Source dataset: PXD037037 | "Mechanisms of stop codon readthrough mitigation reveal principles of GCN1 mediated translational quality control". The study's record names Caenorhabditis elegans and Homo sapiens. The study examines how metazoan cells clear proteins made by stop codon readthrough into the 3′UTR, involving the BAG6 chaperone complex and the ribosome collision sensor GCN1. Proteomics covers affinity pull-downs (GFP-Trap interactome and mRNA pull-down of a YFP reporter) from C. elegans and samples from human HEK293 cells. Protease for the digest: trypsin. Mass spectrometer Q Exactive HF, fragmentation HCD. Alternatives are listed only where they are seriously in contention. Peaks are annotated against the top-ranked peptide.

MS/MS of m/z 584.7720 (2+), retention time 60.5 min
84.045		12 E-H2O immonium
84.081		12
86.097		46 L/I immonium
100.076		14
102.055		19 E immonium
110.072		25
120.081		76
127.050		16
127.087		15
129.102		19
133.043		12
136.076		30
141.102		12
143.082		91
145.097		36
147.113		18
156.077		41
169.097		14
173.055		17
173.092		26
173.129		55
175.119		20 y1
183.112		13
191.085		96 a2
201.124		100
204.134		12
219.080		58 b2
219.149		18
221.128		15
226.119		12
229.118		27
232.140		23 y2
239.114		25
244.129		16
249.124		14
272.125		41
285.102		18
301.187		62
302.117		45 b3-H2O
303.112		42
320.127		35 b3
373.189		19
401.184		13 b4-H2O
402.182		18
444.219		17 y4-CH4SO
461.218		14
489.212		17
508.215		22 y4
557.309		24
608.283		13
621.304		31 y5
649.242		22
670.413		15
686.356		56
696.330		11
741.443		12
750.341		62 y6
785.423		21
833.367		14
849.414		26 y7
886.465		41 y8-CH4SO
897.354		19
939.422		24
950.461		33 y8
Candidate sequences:
1) SMTVEIM[Oxidation]EGR (very high)
Monoisotopic mass: 1167.5264 Da; Mass error: +2.6 ppm; Matched intensity: 33%; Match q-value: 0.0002; Taxon: Caenorhabditis elegans